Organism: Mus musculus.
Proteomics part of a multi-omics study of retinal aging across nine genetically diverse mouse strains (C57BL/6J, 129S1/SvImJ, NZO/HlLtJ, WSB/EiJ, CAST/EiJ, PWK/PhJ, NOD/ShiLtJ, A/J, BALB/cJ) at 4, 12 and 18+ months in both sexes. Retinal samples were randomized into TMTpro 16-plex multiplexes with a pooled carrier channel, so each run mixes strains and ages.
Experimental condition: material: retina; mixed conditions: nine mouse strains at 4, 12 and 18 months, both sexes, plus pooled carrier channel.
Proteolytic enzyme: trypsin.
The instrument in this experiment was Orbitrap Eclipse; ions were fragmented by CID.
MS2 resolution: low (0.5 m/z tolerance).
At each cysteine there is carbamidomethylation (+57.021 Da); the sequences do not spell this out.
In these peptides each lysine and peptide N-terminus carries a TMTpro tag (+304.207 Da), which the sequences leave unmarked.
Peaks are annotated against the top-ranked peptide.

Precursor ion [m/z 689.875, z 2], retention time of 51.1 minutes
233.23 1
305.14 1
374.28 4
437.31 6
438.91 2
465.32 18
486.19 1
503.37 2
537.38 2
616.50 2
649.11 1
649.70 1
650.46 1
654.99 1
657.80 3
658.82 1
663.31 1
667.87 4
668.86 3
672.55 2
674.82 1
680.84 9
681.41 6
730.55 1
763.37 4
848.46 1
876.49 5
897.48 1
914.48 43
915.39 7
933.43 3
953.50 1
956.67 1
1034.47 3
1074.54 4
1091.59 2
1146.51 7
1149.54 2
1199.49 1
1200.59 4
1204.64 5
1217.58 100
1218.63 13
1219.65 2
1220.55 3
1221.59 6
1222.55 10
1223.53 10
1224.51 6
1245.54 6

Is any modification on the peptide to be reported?
Modifications to report: none.

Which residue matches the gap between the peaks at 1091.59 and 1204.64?
Observed 113.05, residue mass 113.08, matched to leucine or isoleucine (L/I).

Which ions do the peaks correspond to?
y9+ (914.48), b1+ (465.32), b4+ (763.37), b5+ (876.49), b6+ (933.43), b7+ (1034.47), b8+ (1091.59), b9+ (1204.64), b8-NH3+ (1074.54), a1+ (437.31), prec-H2O++ (680.84)

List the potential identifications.
CPSNLGTGLR (0.99)

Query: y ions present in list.
y9.

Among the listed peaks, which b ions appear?
b1, b4, b5, b6, b7, b8 and b9.

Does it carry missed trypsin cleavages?
It has none.

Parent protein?
Creatine kinase S-type, mitochondrial (Ckmt2, Q6P8J7), residues 317 to 326; number of other genes with the same peptide: 3.